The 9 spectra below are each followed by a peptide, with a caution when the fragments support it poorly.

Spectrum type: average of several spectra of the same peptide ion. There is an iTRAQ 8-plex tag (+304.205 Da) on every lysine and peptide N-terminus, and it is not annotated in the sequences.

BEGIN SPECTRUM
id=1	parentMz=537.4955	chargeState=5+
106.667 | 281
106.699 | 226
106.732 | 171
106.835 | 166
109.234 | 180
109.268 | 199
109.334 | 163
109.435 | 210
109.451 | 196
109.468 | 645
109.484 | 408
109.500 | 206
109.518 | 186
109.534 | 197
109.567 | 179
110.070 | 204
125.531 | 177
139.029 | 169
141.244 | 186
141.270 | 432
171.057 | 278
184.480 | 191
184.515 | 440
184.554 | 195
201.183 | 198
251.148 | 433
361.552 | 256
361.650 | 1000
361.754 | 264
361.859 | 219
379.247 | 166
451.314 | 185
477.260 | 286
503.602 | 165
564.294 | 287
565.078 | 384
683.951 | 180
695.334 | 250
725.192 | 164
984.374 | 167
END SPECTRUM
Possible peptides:
- GDSMVFPQGLLHFQLNSGK, 60%
Fragment matches: 110.070: imm H; 451.314: y1; 477.260: b2; 564.294: b3; 695.334: b4

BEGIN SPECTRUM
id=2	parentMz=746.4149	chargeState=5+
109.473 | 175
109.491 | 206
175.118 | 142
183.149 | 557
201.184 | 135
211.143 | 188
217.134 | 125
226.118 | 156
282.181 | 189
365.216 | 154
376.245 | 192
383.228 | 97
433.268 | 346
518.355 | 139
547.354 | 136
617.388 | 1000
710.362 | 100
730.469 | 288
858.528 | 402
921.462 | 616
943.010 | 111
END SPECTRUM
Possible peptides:
- AGLALQPIATALFANSPFTEGKPNGFLSMR, 90%
Fragment matches: 175.118: y1; 183.149: internal PI-CO; 211.143: internal PI; 226.118: internal QP; 282.181: internal PIA; 376.245: b1; 383.228: internal PIAT; 433.268: b2; 518.355: a3; 617.388: b4; 710.362: y6; 730.469: b5; 858.528: b6; 921.462: y8

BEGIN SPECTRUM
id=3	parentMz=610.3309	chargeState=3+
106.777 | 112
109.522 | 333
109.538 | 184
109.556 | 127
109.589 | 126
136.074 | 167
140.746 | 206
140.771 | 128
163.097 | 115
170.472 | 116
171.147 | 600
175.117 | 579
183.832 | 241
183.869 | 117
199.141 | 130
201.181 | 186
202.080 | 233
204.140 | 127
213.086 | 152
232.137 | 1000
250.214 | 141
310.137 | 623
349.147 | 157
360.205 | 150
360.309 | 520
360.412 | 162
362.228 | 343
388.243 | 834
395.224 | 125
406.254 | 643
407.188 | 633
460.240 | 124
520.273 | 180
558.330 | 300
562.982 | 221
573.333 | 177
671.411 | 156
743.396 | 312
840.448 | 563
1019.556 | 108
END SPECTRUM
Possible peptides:
- TPPPDLPSM[Oxidation]LLDGR, 90%
Fragment matches: 175.117: y1; 232.137: y2; 310.137: internal PPD; 406.254: b1; 407.188: internal PPPD; 460.240: y4; 520.273: internal PPPDL; 573.333: y5; 743.396: y7-CH4SO; 840.448: y8-CH4SO

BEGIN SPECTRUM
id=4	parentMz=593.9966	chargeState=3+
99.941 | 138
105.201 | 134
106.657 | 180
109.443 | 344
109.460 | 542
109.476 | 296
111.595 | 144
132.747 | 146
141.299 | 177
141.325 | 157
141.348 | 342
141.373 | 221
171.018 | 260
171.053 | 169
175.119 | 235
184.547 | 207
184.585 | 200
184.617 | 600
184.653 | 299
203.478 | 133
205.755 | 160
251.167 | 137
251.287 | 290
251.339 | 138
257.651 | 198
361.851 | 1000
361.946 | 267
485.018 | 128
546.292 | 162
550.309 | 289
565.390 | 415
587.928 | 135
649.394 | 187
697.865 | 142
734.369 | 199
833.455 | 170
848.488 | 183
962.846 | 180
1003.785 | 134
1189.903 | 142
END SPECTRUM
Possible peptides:
- ASSVAQVVTSLQ[Deamidated]ER, 90%
Fragment matches: 175.119: y1; 546.292: y4; 550.309: b3; 649.394: b4; 734.369: y6; 833.455: y7; 848.488: b6

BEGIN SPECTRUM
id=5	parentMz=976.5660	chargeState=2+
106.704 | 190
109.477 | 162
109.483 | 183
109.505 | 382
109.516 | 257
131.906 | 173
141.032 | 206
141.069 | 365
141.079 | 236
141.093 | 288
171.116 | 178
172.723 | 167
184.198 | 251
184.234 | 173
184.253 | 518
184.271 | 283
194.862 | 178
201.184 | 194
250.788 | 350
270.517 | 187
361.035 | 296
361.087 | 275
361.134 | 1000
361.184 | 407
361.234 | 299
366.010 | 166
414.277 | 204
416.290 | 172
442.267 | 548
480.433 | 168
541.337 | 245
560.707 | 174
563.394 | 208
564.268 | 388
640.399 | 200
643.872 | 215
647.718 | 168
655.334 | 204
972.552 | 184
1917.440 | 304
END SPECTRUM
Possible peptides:
- HVVFGQVIEGMK, 90%
Fragment matches: 414.277: a1; 442.267: b1; 541.337: b2; 640.399: b3; 972.552: b6

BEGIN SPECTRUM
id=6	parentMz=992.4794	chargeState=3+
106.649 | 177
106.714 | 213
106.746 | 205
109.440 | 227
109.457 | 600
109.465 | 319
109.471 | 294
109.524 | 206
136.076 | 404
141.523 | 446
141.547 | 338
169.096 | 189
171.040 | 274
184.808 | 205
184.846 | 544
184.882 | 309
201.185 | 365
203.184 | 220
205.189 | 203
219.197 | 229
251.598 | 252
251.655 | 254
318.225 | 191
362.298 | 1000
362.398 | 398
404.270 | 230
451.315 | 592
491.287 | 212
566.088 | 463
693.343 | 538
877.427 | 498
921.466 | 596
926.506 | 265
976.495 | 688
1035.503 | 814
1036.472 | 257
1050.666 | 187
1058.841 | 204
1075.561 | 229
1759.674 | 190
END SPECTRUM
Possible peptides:
- Q[Gln->pyro-Glu]YNLDNMMDGFYIAPAFMDK, 60%
Fragment matches: 136.076: imm Y; 451.315: y1; 693.343: b3; 921.466: b5; 1035.503: b6

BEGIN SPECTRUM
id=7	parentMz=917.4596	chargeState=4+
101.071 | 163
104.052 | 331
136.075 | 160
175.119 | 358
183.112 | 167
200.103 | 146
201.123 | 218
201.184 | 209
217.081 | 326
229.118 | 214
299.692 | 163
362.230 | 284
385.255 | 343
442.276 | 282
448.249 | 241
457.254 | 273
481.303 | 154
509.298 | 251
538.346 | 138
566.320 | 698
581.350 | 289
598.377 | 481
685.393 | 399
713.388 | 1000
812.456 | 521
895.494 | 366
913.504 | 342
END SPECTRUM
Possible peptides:
- GFGFVTMSSVSEVEAAAQQFNGYELDGRPLR, 90%
Fragment matches: 101.071: imm Q; 104.052: imm M; 136.075: imm Y; 175.119: y1; 183.112: internal VT-H2O; 200.103: internal AQ; 201.123: internal VT; 217.081: internal SE; 229.118: internal EV; 299.692: y5 2+; 362.230: b1; 385.255: y3; 481.303: a2; 509.298: b2; 566.320: b3; 581.350: y5-NH3; 598.377: y5; 685.393: a4; 713.388: b4; 812.456: b5; 895.494: b6-H2O; 913.504: b6

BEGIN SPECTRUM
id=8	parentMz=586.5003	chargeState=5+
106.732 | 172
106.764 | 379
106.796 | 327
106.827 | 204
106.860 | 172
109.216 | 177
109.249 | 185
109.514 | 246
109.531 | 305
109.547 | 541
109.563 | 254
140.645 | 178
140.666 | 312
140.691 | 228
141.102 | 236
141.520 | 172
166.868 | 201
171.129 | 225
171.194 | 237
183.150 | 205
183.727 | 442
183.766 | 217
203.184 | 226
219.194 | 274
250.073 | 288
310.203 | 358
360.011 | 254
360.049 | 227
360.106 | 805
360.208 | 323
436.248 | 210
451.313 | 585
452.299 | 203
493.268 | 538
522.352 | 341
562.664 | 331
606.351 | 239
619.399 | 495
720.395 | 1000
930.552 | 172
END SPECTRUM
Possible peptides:
- MGINPIM[Oxidation]MSAGELESGNAGEPAK, 50%
- MGINPIMM[Oxidation]SAGELESGNAGEPAK, 40%
Fragment matches, taking the likeliest candidate: 310.203: y3 2+; 436.248: b1; 451.313: y1; 493.268: b2; 522.352: y2; 606.351: b3; 619.399: y3; 720.395: b4

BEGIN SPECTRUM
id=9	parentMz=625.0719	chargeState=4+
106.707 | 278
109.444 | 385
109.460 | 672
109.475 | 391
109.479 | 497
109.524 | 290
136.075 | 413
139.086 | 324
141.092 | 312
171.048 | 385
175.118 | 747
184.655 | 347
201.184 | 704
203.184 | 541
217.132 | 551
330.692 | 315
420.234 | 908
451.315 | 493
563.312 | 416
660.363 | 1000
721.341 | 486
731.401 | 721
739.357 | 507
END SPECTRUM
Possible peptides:
- DMSTVQNATPFNGVAPSTTVR, 90%
Fragment matches: 175.118: y1; 420.234: b1; 563.312: y5; 660.363: y6; 721.341: b4-H2O; 731.401: y7; 739.357: b4

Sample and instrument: The sample was obtained from Arabidopsis thaliana. For these spectra the fragmentation method was HCD.